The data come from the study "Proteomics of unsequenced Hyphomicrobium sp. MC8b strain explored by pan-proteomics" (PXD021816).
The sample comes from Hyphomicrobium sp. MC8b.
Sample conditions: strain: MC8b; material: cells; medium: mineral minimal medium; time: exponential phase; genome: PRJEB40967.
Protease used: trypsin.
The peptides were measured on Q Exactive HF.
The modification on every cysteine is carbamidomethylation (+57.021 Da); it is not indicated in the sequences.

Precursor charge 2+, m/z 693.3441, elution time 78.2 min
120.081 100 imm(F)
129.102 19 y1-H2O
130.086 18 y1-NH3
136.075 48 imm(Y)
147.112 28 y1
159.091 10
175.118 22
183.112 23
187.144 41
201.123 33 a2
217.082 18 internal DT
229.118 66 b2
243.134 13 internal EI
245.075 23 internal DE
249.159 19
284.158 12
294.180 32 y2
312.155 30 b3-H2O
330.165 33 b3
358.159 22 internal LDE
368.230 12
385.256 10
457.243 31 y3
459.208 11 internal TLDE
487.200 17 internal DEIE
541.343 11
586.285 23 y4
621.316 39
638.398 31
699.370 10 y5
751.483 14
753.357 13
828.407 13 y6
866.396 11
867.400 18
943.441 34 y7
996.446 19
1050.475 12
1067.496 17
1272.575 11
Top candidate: IDTLDEIEYFK (prob. 99%)
PTMs: none
Formula: C64H96N12O22
Share of listed intensity explained: 64%
Neutral mass: 1384.674 Da
Stretches of unproven order: I1-D2